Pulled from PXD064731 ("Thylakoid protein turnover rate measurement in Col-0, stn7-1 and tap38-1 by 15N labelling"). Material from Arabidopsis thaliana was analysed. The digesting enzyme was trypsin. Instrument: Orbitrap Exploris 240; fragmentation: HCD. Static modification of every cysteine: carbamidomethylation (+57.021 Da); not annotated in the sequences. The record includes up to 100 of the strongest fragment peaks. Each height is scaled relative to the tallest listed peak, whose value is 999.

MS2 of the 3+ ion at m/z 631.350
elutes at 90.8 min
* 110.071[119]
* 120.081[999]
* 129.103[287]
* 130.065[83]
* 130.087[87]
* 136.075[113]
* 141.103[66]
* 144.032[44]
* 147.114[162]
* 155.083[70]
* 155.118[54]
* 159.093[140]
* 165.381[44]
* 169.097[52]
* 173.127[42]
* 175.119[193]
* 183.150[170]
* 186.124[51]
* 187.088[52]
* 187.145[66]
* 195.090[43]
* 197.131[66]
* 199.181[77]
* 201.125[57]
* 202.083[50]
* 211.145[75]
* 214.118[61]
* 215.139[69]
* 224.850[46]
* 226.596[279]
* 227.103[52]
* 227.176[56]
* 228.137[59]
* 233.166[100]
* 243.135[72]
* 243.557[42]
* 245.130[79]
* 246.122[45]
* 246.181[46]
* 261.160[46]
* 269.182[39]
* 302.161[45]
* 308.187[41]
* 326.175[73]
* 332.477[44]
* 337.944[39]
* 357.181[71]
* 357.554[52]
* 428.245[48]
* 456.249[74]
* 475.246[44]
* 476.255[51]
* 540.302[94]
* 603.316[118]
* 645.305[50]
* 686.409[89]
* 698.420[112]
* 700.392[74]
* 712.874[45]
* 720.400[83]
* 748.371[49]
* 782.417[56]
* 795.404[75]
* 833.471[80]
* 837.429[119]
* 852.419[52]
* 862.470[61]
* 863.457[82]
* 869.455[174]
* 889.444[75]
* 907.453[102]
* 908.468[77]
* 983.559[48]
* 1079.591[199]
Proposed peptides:
* IENVFPLPLSNFFQVK - 99%
Monoisotopic mass: 1891.0244 Da | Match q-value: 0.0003 | Precursor neutral mass: 1891.028 Da
Interpreted peaks: 120.08 is imm F, 129.10 is y1-H2O, 130.09 is y1-NH3, 147.11 is y1, 215.14 is a2, 243.14 is b2, 246.18 is y2, 261.16 is y4++, 326.18 is y5-NH3++, 357.18 is b3, 456.25 is b4, 540.30 is y9++, 603.32 is b5, 782.42 is y6, 852.42 is y7-NH3, 869.46 is y7, 1079.59 is y9